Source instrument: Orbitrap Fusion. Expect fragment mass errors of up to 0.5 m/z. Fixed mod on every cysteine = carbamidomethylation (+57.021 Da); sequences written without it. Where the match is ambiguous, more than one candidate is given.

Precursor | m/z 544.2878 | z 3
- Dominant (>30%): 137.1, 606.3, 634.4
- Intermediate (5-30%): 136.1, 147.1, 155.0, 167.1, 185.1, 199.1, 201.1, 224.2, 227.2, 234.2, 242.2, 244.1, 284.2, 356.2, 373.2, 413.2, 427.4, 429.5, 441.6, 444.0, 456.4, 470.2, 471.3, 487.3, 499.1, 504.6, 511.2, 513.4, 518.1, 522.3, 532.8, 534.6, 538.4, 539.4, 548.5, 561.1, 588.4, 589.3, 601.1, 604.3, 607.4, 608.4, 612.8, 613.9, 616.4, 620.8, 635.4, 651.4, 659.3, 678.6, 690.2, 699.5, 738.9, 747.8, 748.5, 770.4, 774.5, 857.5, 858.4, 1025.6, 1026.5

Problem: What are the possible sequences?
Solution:
#1 K(+8.01)PEENPASK(+8.01)FSSASK(+8.01) (confident)

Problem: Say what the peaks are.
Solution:
y1-18 137.1
y1 155.0
y2-18 224.2
b2 234.2
y2 242.2
y8^2+ 429.5
y5-17 470.2
y5 487.3
y10^2+ 513.4
prec-18^3+ 538.4
b5-17 589.3
b5 606.3
b5 13C 607.4
b11^2+ or y6-18 616.4
y6 634.4
y6 13C 635.4
y13^2+ 699.5
b14^2+ or y14-18^2+ 738.9
y7 770.4
b7 774.5
y8 857.5
y8 13C 858.4
y10 1025.6
y10 13C 1026.5